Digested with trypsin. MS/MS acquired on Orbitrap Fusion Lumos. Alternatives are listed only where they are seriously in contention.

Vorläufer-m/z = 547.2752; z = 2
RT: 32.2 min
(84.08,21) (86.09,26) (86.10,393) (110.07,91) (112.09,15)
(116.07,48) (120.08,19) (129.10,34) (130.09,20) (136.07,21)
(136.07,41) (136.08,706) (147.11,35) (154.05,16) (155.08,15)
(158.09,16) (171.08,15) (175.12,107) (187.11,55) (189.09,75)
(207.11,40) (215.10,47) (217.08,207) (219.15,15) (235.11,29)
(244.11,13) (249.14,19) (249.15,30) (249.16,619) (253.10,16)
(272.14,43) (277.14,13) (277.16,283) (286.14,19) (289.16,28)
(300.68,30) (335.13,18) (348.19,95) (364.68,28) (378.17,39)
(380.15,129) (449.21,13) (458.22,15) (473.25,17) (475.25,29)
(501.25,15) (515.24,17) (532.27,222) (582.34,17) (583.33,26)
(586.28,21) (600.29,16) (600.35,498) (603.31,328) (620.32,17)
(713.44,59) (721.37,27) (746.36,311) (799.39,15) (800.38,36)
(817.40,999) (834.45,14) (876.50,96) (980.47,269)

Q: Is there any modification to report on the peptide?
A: No, there is none to report.

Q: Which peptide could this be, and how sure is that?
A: LYAEAAWNR - 99%

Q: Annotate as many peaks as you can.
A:
817.40 y7
136.08 immonium Y
249.16 a2
86.10 immonium L/I
746.36 y6
277.16 b2
980.47 y8
175.12 y1
348.19 b3
272.14 y2-NH3
207.11 internal YA-CO
800.38 y7-NH3
475.25 y3
235.11 internal YA
364.68 y6-H2O^2+
289.16 y2
158.09 y1-NH3
600.29 y5-NH3
458.22 y3-NH3
799.39 y7-H2O
112.09 immonium R-NH3

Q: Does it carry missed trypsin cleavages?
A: No missed cleavages.

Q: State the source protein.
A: Cell envelope biogenesis protein OmpA (CTM58_00265, A0A2M8TRW1), residues 174 to 182.

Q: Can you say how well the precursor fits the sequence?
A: The m/z should be 547.2749 in theory, so the error is +0.6 ppm.